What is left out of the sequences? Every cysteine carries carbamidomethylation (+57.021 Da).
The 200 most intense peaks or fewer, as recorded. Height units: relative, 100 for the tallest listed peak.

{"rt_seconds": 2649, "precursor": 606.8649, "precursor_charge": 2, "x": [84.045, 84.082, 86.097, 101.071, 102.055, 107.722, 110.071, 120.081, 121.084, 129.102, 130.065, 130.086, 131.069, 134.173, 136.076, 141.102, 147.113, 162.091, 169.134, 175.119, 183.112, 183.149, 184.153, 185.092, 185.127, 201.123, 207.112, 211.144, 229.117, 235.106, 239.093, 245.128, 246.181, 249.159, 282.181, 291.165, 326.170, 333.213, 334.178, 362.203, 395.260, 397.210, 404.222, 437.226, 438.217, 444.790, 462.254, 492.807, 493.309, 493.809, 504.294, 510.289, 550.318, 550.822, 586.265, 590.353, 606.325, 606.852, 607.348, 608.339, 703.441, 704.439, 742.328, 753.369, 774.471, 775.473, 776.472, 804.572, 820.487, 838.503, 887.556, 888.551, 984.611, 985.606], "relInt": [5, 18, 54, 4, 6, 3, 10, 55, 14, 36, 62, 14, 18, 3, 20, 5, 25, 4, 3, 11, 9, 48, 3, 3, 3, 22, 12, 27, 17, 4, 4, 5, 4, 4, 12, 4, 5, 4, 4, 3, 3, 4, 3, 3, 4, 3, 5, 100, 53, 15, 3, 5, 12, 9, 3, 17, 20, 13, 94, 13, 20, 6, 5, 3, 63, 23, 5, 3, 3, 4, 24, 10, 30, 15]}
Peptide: IN(deam)PLALKESVK 0.99
Mods: deamidation on N2 | Elemental formula: C55H97N13O17 | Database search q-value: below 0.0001 | Source protein: Apolipoprotein B-100 (APOB, P04114) | Neutral mass: 1211.715 Da
Peak labels: {"147.113": "y1+", "246.181": "y2+", "333.213": "y3+", "462.254": "y4+", "590.353": "y5+", "703.441": "y6+", "774.471": "y7+", "887.556": "y8+", "984.611": "y9+", "492.807": "y9++", "550.318": "y10++", "229.117": "b2+", "326.170": "b3+", "510.289": "b5+", "129.102": "y1-H2O+", "130.086": "y1-NH3+", "201.123": "a2+", "183.149": "int PL-CO", "185.127": "int LA", "211.144": "int PL", "282.181": "int PLA", "397.210": "int N(deam)PLA", "84.045": "imm. E-H2O", "84.082": "imm. K-NH3", "86.097": "imm. L/I", "102.055": "imm. E", "184.153": "int PL-CO M+1", "493.309": "y9++ M+1", "493.809": "y9++ M+2", "550.822": "y10++ M+1", "704.439": "y6+ M+1", "775.473": "y7+ M+1", "776.472": "y7+ M+2", "985.606": "y9+ M+1"}

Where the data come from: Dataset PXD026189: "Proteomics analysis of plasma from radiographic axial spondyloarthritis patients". Sample: Homo sapiens. The enzyme used for digestion was trypsin. The instrument in this experiment was Q Exactive HF.